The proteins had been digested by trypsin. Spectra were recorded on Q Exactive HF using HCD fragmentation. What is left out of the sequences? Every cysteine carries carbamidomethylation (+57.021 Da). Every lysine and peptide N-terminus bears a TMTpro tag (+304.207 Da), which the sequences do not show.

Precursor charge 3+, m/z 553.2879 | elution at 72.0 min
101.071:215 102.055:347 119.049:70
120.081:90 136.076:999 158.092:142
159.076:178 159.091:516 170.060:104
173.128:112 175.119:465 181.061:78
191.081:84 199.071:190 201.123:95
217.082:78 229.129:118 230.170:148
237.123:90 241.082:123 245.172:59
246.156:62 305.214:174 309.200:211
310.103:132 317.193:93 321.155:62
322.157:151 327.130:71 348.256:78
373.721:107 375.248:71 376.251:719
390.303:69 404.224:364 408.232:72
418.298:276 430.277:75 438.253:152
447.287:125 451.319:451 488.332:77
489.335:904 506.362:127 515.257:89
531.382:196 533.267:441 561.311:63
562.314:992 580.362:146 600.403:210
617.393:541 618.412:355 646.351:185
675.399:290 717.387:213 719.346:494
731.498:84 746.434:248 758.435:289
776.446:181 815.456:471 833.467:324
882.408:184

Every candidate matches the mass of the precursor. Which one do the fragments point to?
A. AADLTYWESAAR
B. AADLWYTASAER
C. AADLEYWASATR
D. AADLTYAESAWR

Candidate A.

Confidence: 99%
Ion assignments:
m/z 175.119: y1 +R
m/z 246.156: y2 +A
m/z 317.193: y3 +A
m/z 404.224: y4 +S
m/z 533.267: y5 +E
m/z 719.346: y6 +W
m/z 882.408: y7 +Y
m/z 376.251: b1 +A
m/z 447.287: b2 +A
m/z 562.314: b3 +D
m/z 675.399: b4 +L
m/z 776.446: b5 +T
m/z 158.092: y1-17
m/z 229.129: y2-17
m/z 515.257: y5-18
m/z 758.435: b5-18
m/z 348.256: a1
m/z 159.076: int(SA)
m/z 199.071: int(ES-18)
m/z 217.082: int(ES)
m/z 102.055: Imm-E
m/z 136.076: Imm-Y
m/z 159.091: Imm-W
m/z 305.214: intact tag